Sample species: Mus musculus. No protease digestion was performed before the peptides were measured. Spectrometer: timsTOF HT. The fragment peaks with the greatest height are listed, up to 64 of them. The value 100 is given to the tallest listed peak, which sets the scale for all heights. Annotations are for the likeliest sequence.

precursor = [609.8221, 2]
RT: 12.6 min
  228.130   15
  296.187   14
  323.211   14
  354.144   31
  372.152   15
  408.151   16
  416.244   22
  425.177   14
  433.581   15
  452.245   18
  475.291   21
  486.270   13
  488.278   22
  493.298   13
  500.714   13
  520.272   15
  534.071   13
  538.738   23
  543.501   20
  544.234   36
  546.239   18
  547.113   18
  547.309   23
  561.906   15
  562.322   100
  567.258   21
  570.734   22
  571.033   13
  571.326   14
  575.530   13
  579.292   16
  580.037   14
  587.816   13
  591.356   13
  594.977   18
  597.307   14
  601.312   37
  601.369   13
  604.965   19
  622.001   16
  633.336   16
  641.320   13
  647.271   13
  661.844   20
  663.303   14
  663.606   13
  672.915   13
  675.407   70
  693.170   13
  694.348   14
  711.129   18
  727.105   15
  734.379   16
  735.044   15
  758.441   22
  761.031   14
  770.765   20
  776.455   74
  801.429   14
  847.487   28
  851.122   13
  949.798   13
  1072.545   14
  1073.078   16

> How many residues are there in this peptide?
11 residues in total.

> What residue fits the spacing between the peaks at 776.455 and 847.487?
The gap equals 71.032 and corresponds to alanine (A), which has a residue mass of 71.037.

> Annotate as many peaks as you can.
354.144	b_3-18
372.152	b_3
425.177	b_4-18
475.291	y_4
488.278	y_9^2
544.234	b_5
562.322	y_5
601.312	prec-17^2
675.407	y_6
758.441	y_7-18
776.455	y_7
847.487	y_8

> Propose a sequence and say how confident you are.
ENQATISSKLQ
Estimated confidence: 99%
Other possibilities: none

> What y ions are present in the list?
y4, y5, y6, y7, y8 and y9.

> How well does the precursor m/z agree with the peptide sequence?
The calculated m/z comes out at 609.8199, for an error of +3.7 ppm.

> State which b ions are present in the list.
b3 and b5.